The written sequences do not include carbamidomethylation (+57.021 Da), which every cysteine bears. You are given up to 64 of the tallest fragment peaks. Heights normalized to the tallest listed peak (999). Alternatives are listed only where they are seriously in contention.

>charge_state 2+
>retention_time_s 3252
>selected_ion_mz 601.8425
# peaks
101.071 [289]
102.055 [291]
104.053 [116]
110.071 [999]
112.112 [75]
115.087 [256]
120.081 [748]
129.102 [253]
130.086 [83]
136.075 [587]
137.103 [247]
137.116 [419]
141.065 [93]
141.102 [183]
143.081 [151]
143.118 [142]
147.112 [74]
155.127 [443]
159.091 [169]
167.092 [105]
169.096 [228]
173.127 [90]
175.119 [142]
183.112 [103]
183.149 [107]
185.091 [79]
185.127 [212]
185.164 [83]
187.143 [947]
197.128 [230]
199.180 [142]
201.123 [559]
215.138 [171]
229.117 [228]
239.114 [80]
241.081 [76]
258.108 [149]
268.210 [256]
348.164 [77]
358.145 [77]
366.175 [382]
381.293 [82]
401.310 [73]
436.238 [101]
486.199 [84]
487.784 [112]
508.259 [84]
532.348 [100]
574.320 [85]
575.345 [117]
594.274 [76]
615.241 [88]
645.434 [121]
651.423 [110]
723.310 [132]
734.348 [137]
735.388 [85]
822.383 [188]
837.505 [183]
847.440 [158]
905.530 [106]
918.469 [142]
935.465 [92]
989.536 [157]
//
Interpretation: DLHWGNVLLK(+8)
Chance of being right: 0.99
Mods: a heavy SILAC label on K10
Chemical formula: C50[13C]6H87N13[15N]2O14
Calculated monoisotopic mass: 1201.6699 Da
Share of listed intensity explained: 35%
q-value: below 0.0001
Source protein: Serine/threonine-protein kinase haspin (HASPIN, Q8TF76)
Protein positions: 649-658
Species: Homo sapiens
Precursor neutral mass: 1201.670 Da
Annotated peaks: Imm-H at 110.07, a2 at 201.12, y1 at 155.13, y1-H2O at 137.12, b3 at 366.18, y2 at 268.21, b2 at 229.12, b7 at 822.38, y7 at 837.51, Imm-W at 159.09, b6 at 723.31, y8++ at 487.78, y6 at 651.42, b8 at 935.47, y3 at 381.29, b3-H2O at 348.16

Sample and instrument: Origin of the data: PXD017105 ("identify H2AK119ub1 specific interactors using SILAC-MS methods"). The sample is from Homo sapiens. enzyme=trypsin. These are HCD spectra acquired on Q Exactive.